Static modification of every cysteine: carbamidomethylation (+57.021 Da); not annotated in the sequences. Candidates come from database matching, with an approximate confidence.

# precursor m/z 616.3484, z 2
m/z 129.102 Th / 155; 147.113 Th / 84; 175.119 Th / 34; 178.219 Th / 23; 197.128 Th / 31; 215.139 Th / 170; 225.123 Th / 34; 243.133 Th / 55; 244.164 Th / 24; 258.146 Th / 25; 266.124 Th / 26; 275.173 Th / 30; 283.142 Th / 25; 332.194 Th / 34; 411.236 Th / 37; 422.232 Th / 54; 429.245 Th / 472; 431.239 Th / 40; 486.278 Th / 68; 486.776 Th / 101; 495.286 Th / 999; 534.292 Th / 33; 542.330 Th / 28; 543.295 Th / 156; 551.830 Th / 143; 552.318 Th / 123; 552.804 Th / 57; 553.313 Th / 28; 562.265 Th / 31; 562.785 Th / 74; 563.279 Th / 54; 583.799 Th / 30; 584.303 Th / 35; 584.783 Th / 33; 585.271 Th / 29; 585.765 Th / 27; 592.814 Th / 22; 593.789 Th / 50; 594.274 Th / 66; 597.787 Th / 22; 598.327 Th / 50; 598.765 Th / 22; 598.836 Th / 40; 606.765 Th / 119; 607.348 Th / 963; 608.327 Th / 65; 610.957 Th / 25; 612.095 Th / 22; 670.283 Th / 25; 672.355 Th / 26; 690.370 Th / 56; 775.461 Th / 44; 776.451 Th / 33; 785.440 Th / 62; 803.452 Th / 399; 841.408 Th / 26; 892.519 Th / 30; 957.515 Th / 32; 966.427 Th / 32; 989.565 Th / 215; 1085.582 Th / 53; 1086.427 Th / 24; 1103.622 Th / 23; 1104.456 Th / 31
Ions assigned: 147.113 (y1 +K) | 275.173 (y2 +Q) | 332.194 (y3 +G) | 429.245 (y4 +P) | 542.330 (y5 +L) | 892.519 (y8 +GRH) | 989.565 (y9 +P) | 495.286 (y9^2) | 551.830 (y10^2 +L) | 243.133 (b2 +EL) | 553.313 (b5 +PGR) | 690.370 (b6 +H) | 803.452 (b7 +L) | 957.515 (b9 +PG) | 1085.582 (b10 +Q) | 543.295 (b10^2) | 129.102 (y1-18) | 258.146 (y2-17) | 411.236 (y4-18) | 486.776 (y9-17^2) | 225.123 (b2-18) | 672.355 (b6-18) | 785.440 (b7-18) | 534.292 (b10-18^2) | 215.139 (a2) | 775.461 (a7) | 607.348 (p-18^2) | 283.142 (internal PGQ)
Peptide candidates:
- ELPGRHLPGQK (99%)
Mods: none | Chemical formula: C54H90N18O15 | Mass error: -0.9 ppm

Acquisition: Sample details: run type: standard. Ion dissociation was performed by HCD. Material: synthetic peptides.